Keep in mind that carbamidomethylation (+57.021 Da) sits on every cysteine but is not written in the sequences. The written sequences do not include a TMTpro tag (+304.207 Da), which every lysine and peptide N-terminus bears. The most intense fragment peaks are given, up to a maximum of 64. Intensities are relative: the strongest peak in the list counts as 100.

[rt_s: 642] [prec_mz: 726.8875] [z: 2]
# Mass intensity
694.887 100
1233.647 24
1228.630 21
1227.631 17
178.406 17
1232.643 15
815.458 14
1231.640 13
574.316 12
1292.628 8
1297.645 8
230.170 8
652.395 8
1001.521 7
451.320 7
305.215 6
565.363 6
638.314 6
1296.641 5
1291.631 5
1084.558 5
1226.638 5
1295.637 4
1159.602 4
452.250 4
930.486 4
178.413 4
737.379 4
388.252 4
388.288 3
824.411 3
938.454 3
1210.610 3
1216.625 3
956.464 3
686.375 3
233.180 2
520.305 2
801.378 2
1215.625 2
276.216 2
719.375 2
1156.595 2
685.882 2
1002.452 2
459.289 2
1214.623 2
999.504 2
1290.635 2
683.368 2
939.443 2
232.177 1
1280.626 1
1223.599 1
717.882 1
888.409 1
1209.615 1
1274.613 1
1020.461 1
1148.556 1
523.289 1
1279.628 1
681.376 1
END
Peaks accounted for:
- 305.22: cleaved tag
- 451.32: y1
- 452.25: b1
- 459.29: b2-CH4SO
- 523.29: b2
- 565.36: y2
- 574.32: b3-CH4SO
- 638.31: b3
- 652.40: y3
- 694.89: precursor-CH4SO++
- 717.88: precursor-H2O++
- 737.38: b4-CH4SO
- 801.38: b4
- 815.46: y4
- 824.41: b5-CH4SO
- 888.41: b5
- 930.49: y5
- 938.45: b6-CH4SO
- 1001.52: y6
- 1002.45: b6
Suggested sequence: M(ox)ADYSNK
Est. probability: 0.99
Modifications: oxidation on M1
Formula: C50[13C]14H103N11[15N]4O20S
Matched intensity: 47%
Bonds covered: 6 of 6
Organism: Homo sapiens
Neutral mass: 1451.760 Da
Residues whose order the peaks leave open: none

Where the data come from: The analysed material came from Homo sapiens. Sample conditions: strain: HCT116; material: cell lysate; extract: soluble fraction after 48-58 °C heat gradient; multiplexed treatments: water control, O-acetyl-ADP-ribose, ADP-ribose, nicotinamide, NAD, AMP (1 mM each). Protein cleavage by trypsin. Instrument = Orbitrap Fusion Lumos; fragmentation = HCD.